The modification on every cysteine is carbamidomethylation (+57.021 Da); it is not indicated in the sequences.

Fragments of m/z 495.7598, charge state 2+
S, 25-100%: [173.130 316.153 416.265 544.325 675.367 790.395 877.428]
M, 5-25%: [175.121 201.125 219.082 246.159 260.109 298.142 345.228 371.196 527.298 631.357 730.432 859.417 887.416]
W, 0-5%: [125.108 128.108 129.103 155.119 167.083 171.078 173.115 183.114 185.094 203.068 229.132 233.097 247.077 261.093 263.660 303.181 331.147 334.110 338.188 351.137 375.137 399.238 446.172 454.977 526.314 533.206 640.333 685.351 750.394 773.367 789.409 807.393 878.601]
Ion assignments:
173.130: a2
175.121: y1
183.114: b2-H2O
201.125: b2
203.068: int(SD)
219.082: int(DM-CO)
229.132: y2-NH3
246.159: y2
247.077: int(DM)
260.109: int(MQ)
298.142: b3-H2O
316.153: b3
331.147: int(MQA)
334.110: int(SDM)
338.188: y6^2
345.228: y3
375.137: int(DMQ)
399.238: y4-NH3
416.265: y4
446.172: int(DMQA)
527.298: y5-NH3
544.325: y5
675.367: y6
773.367: y7-NH3
790.395: y7
859.417: y8-H2O
877.428: y8
Sequence: LSDMQAVAR (0.99)
PTMs: none | Formula: C40H71N13O14S | Precursor error: +8.7 ppm | Explained intensity: 89% | Taxon: Homo sapiens | Stretches of unproven order: none

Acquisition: The material is from Homo sapiens. The peptide ions were fragmented by HCD.